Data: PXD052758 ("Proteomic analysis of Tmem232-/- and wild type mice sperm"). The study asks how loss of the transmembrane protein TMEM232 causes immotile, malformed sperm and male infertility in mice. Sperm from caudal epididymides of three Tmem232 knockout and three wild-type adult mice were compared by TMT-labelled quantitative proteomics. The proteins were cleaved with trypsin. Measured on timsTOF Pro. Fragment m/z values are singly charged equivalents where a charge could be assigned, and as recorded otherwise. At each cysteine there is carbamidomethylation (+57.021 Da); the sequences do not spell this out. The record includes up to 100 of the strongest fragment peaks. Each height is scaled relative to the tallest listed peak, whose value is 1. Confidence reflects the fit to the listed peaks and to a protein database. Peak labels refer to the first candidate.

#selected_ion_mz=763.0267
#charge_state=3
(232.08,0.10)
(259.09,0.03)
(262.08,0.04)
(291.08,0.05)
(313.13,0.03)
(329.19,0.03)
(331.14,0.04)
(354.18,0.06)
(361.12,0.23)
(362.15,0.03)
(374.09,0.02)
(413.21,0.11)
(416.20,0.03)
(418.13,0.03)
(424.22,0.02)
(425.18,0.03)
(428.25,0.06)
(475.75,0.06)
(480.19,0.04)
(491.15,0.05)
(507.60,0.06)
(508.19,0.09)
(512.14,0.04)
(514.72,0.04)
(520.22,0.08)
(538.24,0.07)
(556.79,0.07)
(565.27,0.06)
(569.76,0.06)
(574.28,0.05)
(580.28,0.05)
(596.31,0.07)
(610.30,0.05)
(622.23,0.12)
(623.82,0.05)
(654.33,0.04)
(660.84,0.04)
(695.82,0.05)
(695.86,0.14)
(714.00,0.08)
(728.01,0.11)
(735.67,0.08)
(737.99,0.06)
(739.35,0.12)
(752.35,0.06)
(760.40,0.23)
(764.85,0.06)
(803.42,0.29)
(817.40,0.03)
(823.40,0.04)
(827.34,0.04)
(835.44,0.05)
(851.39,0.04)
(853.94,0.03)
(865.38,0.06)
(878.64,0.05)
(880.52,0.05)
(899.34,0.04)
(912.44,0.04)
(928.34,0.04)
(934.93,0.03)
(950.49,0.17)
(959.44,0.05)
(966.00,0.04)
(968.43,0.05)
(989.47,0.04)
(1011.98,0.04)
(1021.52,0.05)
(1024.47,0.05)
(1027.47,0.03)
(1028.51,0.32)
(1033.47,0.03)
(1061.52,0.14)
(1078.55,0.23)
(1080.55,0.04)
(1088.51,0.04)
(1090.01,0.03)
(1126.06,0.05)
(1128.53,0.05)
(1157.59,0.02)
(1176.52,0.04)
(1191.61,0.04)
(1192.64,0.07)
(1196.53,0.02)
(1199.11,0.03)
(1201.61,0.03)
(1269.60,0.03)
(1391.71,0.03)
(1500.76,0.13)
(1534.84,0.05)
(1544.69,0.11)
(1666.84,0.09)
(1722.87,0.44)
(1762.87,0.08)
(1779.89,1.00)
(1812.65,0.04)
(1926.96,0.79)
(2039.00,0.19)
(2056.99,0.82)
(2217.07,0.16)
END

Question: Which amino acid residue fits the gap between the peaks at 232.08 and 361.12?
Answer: Gap: 129.04 | Match: glutamate (E) | Residue mass: 129.04

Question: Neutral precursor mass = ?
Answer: Evaluating 3 × (m/z − 1.00728) gives 2286.058 Da.

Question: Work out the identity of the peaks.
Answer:
413.21  y3
803.42  y7
950.49  y8
475.75  y8(2+)
1078.55  y9
1191.61  y10
596.31  y10(2+)
695.86  y12(2+)
1722.87  y15
1779.89  y16
1926.96  y17
1028.51  y18(2+)
739.35  y19(3+)
232.08  b2
361.12  b3
508.19  b4
622.23  b6
1061.52  y9-17
1500.76  y13-18
1762.87  y16-17
2039.00  y18-17

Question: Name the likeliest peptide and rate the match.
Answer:
  ACEFGGFQAQIQFGPHVEHK 99%